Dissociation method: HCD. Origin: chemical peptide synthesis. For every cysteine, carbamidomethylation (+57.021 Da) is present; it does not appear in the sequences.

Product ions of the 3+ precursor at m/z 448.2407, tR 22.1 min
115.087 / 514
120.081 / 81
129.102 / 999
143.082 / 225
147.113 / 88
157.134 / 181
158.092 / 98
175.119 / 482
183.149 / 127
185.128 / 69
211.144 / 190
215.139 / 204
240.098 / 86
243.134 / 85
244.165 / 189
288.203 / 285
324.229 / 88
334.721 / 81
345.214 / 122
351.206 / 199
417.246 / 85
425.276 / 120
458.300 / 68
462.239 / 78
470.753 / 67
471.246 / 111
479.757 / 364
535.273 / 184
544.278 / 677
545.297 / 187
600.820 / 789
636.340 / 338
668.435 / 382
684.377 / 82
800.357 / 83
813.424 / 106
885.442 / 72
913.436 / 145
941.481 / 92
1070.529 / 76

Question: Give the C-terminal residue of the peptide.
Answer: Arginine, symbol R.

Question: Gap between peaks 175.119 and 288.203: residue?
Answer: Measured gap 113.084 versus residue mass 113.084: a match to leucine or isoleucine (L/I).

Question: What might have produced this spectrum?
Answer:
1) AALEQERQELR: 0.99

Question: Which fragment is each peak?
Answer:
115.087 a2
143.082 b2
157.134 int. AL-28
158.092 y1-17
175.119 y1
185.128 int. AL
215.139 int. LE-28
243.134 int. LE
288.203 y2
351.206 y5^2+
417.246 y3
470.753 y7-18^2+
471.246 y7-17^2+
479.757 y7^2+
535.273 y8-18^2+
544.278 y8^2+
600.820 y9^2+
636.340 y10^2+
684.377 y5-17
813.424 y6-17
941.481 y7-17
1070.529 y8-17

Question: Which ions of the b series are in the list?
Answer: b2.